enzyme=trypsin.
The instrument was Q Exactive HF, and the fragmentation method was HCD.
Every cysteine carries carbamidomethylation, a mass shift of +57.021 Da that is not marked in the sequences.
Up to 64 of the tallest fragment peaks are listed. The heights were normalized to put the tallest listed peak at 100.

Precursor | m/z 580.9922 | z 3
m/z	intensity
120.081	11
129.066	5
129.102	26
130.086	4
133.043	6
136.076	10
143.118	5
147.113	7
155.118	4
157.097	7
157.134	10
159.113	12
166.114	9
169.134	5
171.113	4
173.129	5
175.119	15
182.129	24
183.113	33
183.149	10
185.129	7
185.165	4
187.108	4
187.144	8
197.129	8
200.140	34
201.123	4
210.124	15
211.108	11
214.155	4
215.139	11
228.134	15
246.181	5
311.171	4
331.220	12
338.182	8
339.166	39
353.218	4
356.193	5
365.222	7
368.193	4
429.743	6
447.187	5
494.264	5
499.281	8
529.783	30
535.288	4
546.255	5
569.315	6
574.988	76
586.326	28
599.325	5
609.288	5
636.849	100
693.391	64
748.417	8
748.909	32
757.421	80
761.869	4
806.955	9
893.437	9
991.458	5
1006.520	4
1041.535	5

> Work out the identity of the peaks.
  175.12 y1
  331.22 y2
  166.11 y2++
  365.22 y6++
  429.74 y7++
  494.26 y8++
  529.78 y9++
  586.33 y10++
  636.85 y11++
  693.39 y12++
  757.42 y13++
  806.96 y14++
  228.13 b2
  356.19 b3
  599.33 y5-NH3
  1041.54 y9-NH3
  748.42 y13-H2O++
  748.91 y13-NH3++
  210.12 b2-H2O
  211.11 b2-NH3
  338.18 b3-H2O
  339.17 b3-NH3
  200.14 a2
  574.99 p-H2O+++
  129.10 GV-CO internal
  143.12 LG-CO internal
  157.10 GV internal
  157.13 IA-CO internal
  171.11 LG internal
  185.13 IA internal
  187.14 IT-CO internal
  197.13 IT-H2O internal
  215.14 IT internal

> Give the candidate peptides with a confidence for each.
QVQITIAEELGVERR [99%]

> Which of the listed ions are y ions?
y1, y2, y6, y7, y8, y9, y10, y11, y12, y13 and y14.